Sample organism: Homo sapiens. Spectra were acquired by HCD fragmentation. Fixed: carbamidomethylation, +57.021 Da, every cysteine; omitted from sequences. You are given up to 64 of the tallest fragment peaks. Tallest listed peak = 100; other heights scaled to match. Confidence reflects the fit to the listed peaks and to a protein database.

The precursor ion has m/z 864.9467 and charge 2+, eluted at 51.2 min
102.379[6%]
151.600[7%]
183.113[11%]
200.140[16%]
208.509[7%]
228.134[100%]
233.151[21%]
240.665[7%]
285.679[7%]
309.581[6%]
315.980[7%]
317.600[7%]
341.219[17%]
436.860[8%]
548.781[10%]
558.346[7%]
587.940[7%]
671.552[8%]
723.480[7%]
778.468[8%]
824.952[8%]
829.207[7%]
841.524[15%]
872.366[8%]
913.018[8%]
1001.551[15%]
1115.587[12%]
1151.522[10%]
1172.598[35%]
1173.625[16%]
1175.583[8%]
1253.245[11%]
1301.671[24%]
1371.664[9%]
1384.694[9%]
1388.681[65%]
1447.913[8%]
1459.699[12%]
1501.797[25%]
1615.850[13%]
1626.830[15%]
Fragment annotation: 233.151 is y2; 841.524 is y7; 1001.551 is y8; 1115.587 is y9; 1172.598 is y10; 1301.671 is y11; 1388.681 is y12; 1501.797 is y13; 228.134 is b2; 341.219 is b3; 1371.664 is y12-NH3; 200.140 is a2
Best candidate: INISEGNCPERIITL, almost certain, 99%
Modified residues: only the fixed ones | Calculated mass: 1727.8876 Da | Error: -5.1 ppm | Bonds covered: 8 of 14 | Neutral mass: 1727.879 Da | Order not fixed by the main ion series: I1-N2, P9-I13, T14-L15